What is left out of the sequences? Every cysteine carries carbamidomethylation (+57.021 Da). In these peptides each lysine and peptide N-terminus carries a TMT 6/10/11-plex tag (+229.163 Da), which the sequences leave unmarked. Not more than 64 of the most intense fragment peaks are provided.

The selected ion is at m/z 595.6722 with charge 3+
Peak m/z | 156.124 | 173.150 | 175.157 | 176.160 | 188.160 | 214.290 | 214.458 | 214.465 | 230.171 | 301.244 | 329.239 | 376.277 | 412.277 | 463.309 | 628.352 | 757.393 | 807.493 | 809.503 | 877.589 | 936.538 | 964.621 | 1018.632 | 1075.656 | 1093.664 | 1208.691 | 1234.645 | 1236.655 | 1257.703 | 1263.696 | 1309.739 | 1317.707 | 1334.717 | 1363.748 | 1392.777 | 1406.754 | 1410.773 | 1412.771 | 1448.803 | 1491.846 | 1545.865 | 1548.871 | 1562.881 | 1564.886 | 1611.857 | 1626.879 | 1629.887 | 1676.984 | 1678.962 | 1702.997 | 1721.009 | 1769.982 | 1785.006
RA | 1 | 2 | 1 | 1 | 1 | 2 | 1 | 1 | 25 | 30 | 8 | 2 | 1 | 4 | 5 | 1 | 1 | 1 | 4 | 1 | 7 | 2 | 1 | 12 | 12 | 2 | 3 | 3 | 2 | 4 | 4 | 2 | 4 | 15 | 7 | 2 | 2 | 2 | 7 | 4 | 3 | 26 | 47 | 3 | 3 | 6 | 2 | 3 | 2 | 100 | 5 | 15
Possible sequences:
#1 VM(ox)TDESGKSK (near certain)
Theoretical neutral mass: 1783.9958 Da
Explained intensity: 36%
Cleavages seen: 8 of 9
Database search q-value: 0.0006
Annotated peaks: 376.277 y1; 463.309 y2; 877.589 y4; 964.621 y5; 1093.664 y6; 1208.691 y7; 1309.739 y8; 329.239 b1; 1075.656 y6-H2O; 1392.777 y9-CH4SO; 412.277 b2-CH4SO; 628.352 b4-CH4SO; 757.393 b5-CH4SO; 301.244 a1; 1785.006 precursor; 230.171 whole tag

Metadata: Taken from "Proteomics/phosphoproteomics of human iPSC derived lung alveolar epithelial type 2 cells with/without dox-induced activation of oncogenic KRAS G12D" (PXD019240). Organism: Homo sapiens. Proteins were proteolysed with trypsin. Note that the instrument was Q Exactive HF-X. Fragment m/z values are singly charged equivalents where a charge could be assigned, and as recorded otherwise.